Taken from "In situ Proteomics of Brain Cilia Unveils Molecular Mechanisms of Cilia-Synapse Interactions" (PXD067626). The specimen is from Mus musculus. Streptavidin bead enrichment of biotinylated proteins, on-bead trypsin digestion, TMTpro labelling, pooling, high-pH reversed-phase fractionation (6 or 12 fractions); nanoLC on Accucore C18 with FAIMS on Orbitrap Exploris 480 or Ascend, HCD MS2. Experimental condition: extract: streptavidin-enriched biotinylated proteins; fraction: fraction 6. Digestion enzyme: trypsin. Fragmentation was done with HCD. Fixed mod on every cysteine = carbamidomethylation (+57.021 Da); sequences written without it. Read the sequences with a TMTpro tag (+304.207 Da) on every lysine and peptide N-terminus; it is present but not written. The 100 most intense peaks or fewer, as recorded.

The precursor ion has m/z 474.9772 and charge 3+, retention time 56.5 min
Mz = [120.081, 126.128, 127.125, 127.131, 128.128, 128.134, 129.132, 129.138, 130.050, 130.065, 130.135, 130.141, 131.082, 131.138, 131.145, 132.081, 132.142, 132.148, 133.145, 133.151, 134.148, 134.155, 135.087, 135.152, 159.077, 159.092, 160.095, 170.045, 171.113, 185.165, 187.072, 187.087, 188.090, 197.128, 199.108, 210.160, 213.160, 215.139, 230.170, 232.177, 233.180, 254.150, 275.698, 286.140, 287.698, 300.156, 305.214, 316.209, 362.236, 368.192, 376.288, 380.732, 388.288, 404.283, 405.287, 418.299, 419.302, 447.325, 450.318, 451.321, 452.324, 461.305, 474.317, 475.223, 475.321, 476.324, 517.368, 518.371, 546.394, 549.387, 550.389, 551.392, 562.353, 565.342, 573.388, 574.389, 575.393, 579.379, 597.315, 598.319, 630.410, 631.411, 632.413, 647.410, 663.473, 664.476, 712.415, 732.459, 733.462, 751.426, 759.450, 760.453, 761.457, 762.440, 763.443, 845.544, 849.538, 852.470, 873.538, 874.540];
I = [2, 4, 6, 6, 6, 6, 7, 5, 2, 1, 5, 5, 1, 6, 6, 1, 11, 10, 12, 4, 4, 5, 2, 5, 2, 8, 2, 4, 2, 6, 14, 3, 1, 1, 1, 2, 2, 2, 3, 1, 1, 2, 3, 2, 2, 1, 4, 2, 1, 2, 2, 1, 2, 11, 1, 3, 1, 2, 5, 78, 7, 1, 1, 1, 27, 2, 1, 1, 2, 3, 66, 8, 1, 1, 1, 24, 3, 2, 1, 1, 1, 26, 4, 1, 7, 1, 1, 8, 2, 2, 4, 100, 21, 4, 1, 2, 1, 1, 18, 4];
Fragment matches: y1 at 451.321, y2 at 550.389, y2^2 at 275.698, y3 at 663.473, y5 at 849.538, b1 at 404.283, b3 at 574.389, b4 at 631.411, b5 at 760.453, b6 at 873.538, a1 at 376.288, a2 at 447.325, a3 at 546.394, a5 at 732.459, a6 at 845.544, GE-CO internal at 159.077, AV internal at 171.113, IV-CO internal at 185.165, GE internal at 187.072, IV internal at 213.160, VGE internal at 286.140, GEI internal at 300.156, cleaved tag at 305.214, reporter at 126.128, reporter at 127.125, reporter at 127.131, reporter at 128.128, reporter at 128.134, reporter at 129.132, reporter at 129.138, reporter at 130.135, reporter at 130.141, reporter at 131.138, reporter at 131.145, reporter at 132.142, reporter at 132.148, reporter at 133.145, reporter at 133.151, reporter at 134.148, reporter at 134.155, reporter at 135.152, b1 M+1 at 405.287, y1 M+1 at 452.324, y2 M+1 at 551.392, b3 M+1 at 575.393, b4 M+1 at 632.413, y3 M+1 at 664.476, a5 M+1 at 733.462, b5 M+1 at 761.457, b6 M+1 at 874.540
Top candidate: VAVGEIVK, secure, 99%
Mods: only the fixed ones | Calculated monoisotopic mass: 1421.9103 Da | Precursor error: -0.4 ppm | Bond coverage: 6 of 7 | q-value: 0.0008 | Source protein: Phospholipid-transporting ATPase IA (Atp8a1, P70704) | Organism: Mus musculus | Stretches of unproven order: A2-V3